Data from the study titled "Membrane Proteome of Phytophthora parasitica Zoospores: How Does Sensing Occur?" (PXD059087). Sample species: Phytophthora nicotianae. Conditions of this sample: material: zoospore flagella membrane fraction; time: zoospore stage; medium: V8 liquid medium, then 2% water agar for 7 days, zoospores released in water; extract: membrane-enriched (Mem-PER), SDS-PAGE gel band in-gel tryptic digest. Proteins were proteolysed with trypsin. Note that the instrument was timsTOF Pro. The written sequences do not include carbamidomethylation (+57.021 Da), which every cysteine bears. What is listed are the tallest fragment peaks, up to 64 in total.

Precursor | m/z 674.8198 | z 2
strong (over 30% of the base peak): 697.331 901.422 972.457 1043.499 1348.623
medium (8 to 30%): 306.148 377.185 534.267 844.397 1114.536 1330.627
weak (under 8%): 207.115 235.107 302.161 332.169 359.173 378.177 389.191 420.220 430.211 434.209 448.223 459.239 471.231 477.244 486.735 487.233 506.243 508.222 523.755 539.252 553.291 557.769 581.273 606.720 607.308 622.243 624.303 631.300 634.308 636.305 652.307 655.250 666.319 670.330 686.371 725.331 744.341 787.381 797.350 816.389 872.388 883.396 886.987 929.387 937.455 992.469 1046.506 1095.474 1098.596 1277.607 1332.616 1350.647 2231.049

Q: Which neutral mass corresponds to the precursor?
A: 1347.625 Da [(m/z − 1.00728) × 2].

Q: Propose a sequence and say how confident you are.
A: SFAAAGFYGGGSTR
Reliability: 99%

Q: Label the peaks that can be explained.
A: 901.422 [y9], 972.457 [y10], 697.331 [y7], 1043.499 [y11], 534.267 [y6], 844.397 [y8], 1114.536 [y12], 306.148 [b3], 377.185 [b4], 448.223 [b5], 652.307 [b7], 430.211 [b5-H2O], 359.173 [b4-H2O], 557.769 [y12^2+], 477.244 [y5], 487.233 [b6-H2O], 666.319 [parent-NH3^2+], 207.115 [a2], 872.388 [b9], 420.220 [y4], 634.308 [b7-H2O], 486.735 [y10^2+], 459.239 [y5-H2O], 631.300 [y13^2+], 235.107 [b2], 883.396 [y9-H2O]

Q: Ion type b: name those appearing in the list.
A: b2, b3, b4, b5, b7 and b9.

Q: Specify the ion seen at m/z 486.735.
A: The ion y10^2+ gives the peak at m/z 486.735; it corresponds to the last 10 residues (AGFYGGGSTR), charge 2+.

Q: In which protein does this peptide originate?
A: MARVEL domain-containing protein (L916_02271, W2JNU7), residues 57 to 70 (other genes whose proteins hold it: 2).